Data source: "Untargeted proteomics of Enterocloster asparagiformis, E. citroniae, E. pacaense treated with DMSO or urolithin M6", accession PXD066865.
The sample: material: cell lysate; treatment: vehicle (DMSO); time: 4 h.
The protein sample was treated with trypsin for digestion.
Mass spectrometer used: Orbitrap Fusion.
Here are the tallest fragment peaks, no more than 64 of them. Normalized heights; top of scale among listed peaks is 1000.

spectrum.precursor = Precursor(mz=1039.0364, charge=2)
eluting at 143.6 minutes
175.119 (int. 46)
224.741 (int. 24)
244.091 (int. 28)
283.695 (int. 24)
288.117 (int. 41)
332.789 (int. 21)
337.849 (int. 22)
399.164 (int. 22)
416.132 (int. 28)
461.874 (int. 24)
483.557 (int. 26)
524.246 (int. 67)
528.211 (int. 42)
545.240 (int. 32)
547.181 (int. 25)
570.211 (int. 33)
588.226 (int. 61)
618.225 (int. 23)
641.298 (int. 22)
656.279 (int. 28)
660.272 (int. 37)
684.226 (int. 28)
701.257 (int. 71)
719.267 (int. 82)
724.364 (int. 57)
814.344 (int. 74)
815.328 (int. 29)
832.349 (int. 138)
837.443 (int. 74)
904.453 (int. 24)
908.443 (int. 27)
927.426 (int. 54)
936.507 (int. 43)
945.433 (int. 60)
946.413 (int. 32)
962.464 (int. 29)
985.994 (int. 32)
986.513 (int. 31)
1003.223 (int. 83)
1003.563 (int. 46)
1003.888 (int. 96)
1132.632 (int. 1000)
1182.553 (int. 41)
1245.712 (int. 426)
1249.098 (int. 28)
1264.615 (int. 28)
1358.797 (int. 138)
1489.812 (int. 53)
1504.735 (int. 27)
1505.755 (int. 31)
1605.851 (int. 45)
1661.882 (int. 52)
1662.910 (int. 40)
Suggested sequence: TADQGDMIIPVVITVYADR, probability 99%
PTMs: none
Formula: C91H149N23O30S
Backbone bonds with an ion: 11 of 18
Observed mass: 2076.058 Da
Stretches of unproven order: T1-D3, G5-D6, P10-V11, T14-V15, Y16-D18
Peaks accounted for:
175.119	y1
244.091	internal DQ
288.117	b3
524.246	y4
570.211	b6-H2O
588.226	b6
701.257	b7-H2O
719.267	b7
724.364	y6
814.344	b8-H2O
815.328	b8-NH3
832.349	b8
837.443	y7
927.426	b9-H2O
936.507	y8
945.433	b9
1132.632	y10
1245.712	y11
1358.797	y12
1661.882	y15